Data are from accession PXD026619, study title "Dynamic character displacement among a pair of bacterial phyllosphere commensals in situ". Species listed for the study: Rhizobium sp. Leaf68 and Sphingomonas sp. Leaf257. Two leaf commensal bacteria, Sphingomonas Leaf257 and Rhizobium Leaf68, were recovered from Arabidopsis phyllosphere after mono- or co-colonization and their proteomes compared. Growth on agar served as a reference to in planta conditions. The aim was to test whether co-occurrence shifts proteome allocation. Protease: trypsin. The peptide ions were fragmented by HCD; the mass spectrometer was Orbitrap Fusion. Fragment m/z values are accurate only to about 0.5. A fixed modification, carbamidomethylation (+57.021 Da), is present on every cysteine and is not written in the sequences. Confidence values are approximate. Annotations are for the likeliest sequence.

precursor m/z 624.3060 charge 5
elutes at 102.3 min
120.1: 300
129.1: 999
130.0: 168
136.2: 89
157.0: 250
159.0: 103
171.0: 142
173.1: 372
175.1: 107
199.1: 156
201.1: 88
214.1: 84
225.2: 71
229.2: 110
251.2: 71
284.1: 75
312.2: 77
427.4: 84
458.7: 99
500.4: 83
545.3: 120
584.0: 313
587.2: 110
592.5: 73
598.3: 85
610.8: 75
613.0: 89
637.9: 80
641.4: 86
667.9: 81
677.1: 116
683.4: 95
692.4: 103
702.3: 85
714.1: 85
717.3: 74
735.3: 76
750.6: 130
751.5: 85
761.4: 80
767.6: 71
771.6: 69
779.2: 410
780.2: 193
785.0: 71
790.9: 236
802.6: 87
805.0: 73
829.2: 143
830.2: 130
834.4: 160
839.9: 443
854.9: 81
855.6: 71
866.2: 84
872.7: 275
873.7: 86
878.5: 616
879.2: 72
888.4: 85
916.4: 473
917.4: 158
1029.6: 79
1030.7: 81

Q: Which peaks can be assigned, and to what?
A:
m/z 129.1: a2+
m/z 878.5: y22+++
m/z 916.4: y7+
m/z 839.9: y21+++
m/z 779.2: y6+ or y13++
m/z 584.0: y9++
m/z 120.1: Imm-F
m/z 157.0: b2+
m/z 790.9: y20+++
m/z 917.4: y7+ iso1
m/z 829.2: y14++
m/z 545.3: y4+
m/z 175.1: y1+
m/z 159.0: Imm-W
m/z 692.4: y5+
m/z 458.7: y7++
m/z 641.4: y10++
m/z 1029.6: y8+

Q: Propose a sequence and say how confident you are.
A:
1) GVESIDFARPDWSTGFADHLHSFAWLR (almost certain)

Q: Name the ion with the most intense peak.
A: m/z 129.1 represents a2+, namely the first 2 residues (GV), charge 1+, minus CO.